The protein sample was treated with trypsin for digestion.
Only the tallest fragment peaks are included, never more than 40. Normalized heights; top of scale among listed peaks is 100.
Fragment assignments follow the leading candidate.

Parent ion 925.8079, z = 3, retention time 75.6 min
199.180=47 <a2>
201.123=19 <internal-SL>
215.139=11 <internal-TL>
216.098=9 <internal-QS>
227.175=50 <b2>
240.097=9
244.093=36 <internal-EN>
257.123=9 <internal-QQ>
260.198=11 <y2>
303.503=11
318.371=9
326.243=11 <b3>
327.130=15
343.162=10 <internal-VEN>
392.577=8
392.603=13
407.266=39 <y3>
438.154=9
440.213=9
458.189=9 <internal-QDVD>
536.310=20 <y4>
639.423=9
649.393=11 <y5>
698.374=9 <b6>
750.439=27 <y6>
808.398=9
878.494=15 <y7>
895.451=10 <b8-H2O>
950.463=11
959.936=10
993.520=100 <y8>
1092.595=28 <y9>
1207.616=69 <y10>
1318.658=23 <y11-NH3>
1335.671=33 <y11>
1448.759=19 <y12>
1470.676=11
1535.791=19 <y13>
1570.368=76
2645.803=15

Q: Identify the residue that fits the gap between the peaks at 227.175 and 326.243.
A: A difference of 99.068 is observed; it matches valine (V), residue mass 99.068.

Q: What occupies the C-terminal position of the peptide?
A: Lysine, written K.

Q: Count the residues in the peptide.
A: It contains 24 residues.

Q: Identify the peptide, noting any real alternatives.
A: ILVENEQSAQQSLQDVDQTLEFLK
Probability: 99%

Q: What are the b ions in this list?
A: b2, b3 and b6.